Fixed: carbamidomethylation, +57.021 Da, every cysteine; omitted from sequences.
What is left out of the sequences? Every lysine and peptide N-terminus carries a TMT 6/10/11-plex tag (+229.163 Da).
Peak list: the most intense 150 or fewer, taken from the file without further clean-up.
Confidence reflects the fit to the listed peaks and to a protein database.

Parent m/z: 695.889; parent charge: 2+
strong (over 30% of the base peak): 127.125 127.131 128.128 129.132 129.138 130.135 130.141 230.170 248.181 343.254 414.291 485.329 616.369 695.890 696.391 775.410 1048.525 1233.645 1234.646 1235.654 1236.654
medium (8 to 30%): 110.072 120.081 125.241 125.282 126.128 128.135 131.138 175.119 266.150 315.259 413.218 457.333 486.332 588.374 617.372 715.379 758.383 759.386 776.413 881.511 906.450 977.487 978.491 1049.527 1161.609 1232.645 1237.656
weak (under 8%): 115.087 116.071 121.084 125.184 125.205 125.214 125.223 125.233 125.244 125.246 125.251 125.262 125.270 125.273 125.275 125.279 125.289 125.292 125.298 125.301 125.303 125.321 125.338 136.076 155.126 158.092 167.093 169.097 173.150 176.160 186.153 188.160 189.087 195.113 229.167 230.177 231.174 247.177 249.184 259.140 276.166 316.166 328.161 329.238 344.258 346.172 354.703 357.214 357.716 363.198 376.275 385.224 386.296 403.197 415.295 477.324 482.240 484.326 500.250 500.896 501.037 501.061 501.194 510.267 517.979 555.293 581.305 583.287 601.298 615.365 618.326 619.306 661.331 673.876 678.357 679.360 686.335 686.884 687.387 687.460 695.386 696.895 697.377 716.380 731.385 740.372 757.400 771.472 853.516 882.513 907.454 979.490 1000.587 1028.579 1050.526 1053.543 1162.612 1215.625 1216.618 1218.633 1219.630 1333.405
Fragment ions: 175.119: y1 +R, 276.166: y2 +T, 363.198: y3 +S, 510.267: y4 +F, 581.305: y5 +A, 678.357: y6 +P, 775.410: y7 +P, 906.450: y8 +M, 977.487: y9 +A, 1048.525: y10 +A, 343.254: b1 +L, 414.291: b2 +A, 485.329: b3 +A, 616.369: b4 +M, 881.511: b7 +PPA, 1028.579: b8 +F, 158.092: y1-NH3, 259.140: y2-NH3, 346.172: y3-NH3, 661.331: y6-NH3, 757.400: y7-H2O, 758.383: y7-NH3, 315.259: a1, 386.296: a2, 457.333: a3, 588.374: a4, 853.516: a7, 1000.587: a8, 686.884: p-H2O++, 695.890: p++, 169.097: internal-PA, 189.087: internal-ST, 195.113: internal-PP, 266.150: internal-PPA, 316.166: internal-PAF, 403.197: internal-PAFS, 413.218: internal-PPAF, 500.250: internal-PPAFS, 601.298: internal-PPAFST, 120.081: imm F, 230.170: tag ion, 126.128: reporter ion, 127.125: reporter ion, 127.131: reporter ion, 128.128: reporter ion, 128.135: reporter ion, 129.132: reporter ion, 129.138: reporter ion, 130.135: reporter ion, 130.141: reporter ion, 131.138: reporter ion, 121.084: imm F isotope, 231.174: tag ion isotope, 344.258: b1 isotope, 415.295: b2 isotope, 486.332: b3 isotope, 617.372: b4 isotope, 679.360: y6 isotope, 687.387: p-H2O++ isotope, 696.391: p++ isotope, 696.895: p++ 2nd isotope, 759.386: y7-NH3 isotope, 776.413: y7 isotope, 882.513: b7 isotope, 907.454: y8 isotope, 978.491: y9 isotope, 979.490: y9 2nd isotope, 1049.527: y10 isotope, 1050.526: y10 2nd isotope
Rank 1: LAAMPPAFSTR
Match confidence: 0.99
Could also be: none
Modifications: only the fixed ones
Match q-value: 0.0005
Precursor neutral mass: 1389.763 Da
Residues whose order the peaks leave open: none

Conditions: The sample analysed here came from Gadus morhua. Conditions of this sample: material: liver. Proteins were proteolysed with trypsin. These are HCD spectra acquired on Q Exactive.